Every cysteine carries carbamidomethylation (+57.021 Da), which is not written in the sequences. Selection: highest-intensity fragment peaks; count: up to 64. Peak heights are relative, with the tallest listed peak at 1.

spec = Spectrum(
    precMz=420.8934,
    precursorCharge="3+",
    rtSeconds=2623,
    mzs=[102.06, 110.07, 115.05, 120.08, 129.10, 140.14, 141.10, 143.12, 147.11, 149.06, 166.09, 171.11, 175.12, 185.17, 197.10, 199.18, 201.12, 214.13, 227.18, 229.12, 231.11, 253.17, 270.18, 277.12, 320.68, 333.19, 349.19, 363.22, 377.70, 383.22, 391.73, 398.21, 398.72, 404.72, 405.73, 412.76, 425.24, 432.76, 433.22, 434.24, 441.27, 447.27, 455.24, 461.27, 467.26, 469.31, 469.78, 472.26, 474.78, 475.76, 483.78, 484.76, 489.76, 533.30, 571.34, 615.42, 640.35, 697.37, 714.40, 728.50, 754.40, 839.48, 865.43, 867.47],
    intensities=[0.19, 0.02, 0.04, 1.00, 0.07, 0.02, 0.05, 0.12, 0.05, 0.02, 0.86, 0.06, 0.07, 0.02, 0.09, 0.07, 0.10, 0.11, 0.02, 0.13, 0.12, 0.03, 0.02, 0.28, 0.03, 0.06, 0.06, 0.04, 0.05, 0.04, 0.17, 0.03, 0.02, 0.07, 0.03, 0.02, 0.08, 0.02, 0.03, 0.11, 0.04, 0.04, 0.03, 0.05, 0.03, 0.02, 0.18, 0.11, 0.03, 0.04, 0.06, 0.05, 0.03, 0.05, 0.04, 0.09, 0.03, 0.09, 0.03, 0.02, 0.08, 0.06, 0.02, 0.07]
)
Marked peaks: {"y1": 166.09, "b2": 214.13, "b4": 398.21, "b5": 455.24, "b6": 697.37, "b6++": 349.19, "b7": 754.40, "b7++": 377.70, "b8": 867.47, "b8++": 434.24, "b9++": 483.78, "y2-H2O": 277.12, "b2-NH3": 197.10, "b8-H2O++": 425.24, "b9-H2O++": 474.78, "a8": 839.48, "internal-GI-CO": 143.12, "internal-GI": 171.11, "internal-VE-CO": 201.12, "internal-VE": 229.12, "internal-GIV": 270.18, "E immonium": 102.06, "F immonium": 120.08}
Hits:
1. GRPSGK[GG]GIVEF 0.99
Mass error: -3.1 ppm
Intensity explained: 65%
Cleavages seen: 8 of 10
Protein's organism: Mus musculus
Observed mass: 1259.658 Da
Stretches of unproven order: G1-R2, P3-S4

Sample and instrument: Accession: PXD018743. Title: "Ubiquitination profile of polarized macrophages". The origin of the sample is Mus musculus. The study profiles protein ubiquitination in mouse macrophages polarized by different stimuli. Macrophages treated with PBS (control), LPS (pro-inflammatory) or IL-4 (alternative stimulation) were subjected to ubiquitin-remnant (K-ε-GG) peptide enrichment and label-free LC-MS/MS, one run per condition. Sample details: material: macrophages; treatment: vehicle (PBS); extract: K-ε-GG ubiquitin remnant peptide enrichment. The peptides result from digestion with trypsin. Which instrument and fragmentation? Q Exactive and HCD.